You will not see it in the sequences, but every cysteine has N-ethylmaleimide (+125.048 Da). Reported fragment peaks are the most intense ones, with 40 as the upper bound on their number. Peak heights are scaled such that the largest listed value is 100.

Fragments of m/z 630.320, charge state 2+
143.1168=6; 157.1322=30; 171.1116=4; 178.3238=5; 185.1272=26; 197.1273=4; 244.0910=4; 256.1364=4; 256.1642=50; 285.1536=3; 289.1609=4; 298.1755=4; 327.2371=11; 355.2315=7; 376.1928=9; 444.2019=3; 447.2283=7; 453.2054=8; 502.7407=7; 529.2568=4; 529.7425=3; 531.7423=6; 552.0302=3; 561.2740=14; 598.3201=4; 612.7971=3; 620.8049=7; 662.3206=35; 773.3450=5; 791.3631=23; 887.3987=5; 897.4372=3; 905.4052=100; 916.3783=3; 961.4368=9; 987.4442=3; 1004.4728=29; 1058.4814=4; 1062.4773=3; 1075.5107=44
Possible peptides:
  AIAVNETNASGGR, probability 0.99
Theoretical neutral mass: 1258.6266 Da
Backbone bonds with an ion: 9 of 12
Peptide ends: one end was not made by the enzyme
Order not fixed by the main ion series: A1-I2, G11-R13
Fragment annotation:
internal AV-CO: 143.12
a(2): 157.13
internal AV: 171.11
b(2): 185.13
internal NE: 244.09
b(3): 256.16
internal AVN: 285.15
y(3): 289.16
a(4): 327.24
b(4): 355.23
y(4): 376.19
y(9)-H2O 2+: 444.20
y(5): 447.23
y(9) 2+: 453.21
y(10) 2+: 502.74
y(11)-H2O 2+: 529.26
y(11)-NH3 2+: 529.74
y(6): 561.27
b(6): 598.32
y(7): 662.32
y(8)-H2O: 773.35
y(8): 791.36
y(9)-H2O: 887.40
y(9): 905.41
y(10)-NH3: 987.44
y(10): 1004.47
y(11)-NH3: 1058.48
y(11): 1075.51

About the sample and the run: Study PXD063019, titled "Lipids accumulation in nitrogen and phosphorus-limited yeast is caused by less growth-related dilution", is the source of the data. The study covers Yarrowia lipolytica and Rhodotorula toruloides. Sample details: strain: IFO0880; material: cells; method: label-free data-dependent acquisition, Orbitrap Fusion Lumos. The protease used was trypsin. Note that fragmentation was by HCD.